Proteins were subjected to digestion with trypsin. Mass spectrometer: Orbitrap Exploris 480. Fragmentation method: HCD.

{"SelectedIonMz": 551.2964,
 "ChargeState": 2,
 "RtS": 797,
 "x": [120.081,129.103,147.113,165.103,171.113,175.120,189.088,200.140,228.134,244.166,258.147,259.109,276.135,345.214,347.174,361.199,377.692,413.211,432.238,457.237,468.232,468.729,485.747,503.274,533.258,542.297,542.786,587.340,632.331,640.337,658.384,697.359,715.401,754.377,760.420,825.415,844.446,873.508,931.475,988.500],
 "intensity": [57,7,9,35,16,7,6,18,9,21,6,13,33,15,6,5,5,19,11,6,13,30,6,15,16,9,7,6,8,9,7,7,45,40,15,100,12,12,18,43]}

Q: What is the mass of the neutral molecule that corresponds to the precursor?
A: Subtract 1.00728 from the m/z and multiply the result by 2: 1100.578 Da.

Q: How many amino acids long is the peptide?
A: 11 residues.

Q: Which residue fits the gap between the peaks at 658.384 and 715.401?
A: The residue matching the gap of 57.017 is glycine (G), residue mass 57.021.

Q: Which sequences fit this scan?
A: LGSEGAEITPK
Match probability: 99%

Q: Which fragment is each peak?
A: 129.103 y1-H2O, 147.113 y1, 171.113 b2, 244.166 y2, 258.147 b3, 345.214 y3, 457.237 y9-H2O^2+, 485.747 y10-H2O^2+, 542.297 precursor-H2O^2+, 542.786 precursor-NH3^2+, 587.340 y5, 658.384 y6, 715.401 y7, 844.446 y8, 931.475 y9, 988.500 y10

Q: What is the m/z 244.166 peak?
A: m/z 244.166 is y2: the last 2 residues (PK), charge 1+.